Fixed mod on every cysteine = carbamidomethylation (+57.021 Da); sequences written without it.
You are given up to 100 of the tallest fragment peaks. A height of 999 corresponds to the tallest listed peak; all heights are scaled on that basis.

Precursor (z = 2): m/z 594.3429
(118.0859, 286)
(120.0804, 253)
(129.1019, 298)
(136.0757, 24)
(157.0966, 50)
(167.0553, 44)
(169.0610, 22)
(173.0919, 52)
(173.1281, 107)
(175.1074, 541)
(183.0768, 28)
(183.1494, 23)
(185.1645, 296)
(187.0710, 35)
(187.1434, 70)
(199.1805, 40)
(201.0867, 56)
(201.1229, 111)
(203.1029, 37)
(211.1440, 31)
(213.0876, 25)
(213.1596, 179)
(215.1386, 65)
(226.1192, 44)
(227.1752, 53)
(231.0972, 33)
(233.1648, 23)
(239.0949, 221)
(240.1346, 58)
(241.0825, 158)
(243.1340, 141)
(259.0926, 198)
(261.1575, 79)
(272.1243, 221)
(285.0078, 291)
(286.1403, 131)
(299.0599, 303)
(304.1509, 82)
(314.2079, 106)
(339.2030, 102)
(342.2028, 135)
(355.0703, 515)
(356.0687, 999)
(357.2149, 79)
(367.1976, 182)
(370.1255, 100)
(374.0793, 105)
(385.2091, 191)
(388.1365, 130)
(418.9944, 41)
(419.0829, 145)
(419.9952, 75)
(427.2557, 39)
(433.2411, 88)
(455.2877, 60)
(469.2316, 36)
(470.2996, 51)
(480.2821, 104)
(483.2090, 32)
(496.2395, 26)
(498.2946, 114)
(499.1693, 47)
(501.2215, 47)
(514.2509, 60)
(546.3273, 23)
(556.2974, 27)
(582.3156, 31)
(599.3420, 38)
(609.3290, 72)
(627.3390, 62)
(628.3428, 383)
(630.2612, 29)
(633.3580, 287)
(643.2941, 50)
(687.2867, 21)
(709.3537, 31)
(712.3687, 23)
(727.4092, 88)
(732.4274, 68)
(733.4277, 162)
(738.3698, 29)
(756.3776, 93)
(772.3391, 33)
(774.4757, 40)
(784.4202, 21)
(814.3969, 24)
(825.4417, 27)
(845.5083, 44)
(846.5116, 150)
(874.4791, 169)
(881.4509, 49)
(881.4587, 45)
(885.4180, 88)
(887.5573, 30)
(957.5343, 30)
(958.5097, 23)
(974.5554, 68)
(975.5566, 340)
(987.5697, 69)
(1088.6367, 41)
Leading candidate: SLLIGSHIYGK
Est. probability: 0.50
Close rivals: SILFVPTSAPR [0.05]; anything else [0.45]
Observed mass: 1186.671 Da
Peak labels (first sequence):
y1-H2O: 129.1019
Y immonium: 136.0757
a2: 173.1281
b2: 201.1229
b3: 314.2079
y3: 367.1976
y4: 480.2821
y8: 874.4791
y9: 987.5697
Apparently also in the isolation window: EAALLEEEEGV/2 at m/z 594.79, with y1 118.0859, y2 175.1074, b2 201.0867, b3 272.1243, y3 304.1509, b4 385.2091, b5 498.2946, b6 627.3390, b7 756.3776, b8 885.4180

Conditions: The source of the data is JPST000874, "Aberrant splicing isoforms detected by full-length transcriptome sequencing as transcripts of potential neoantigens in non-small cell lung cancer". The sample was obtained from Homo sapiens. Conditions of this sample: material: cultured cells; health: non-small cell lung cancer; strain: VMRC-LCD; extract: tryptic peptides, SCX-StageTip fractionated. Digestion: trypsin. Instrument: Orbitrap Fusion Lumos.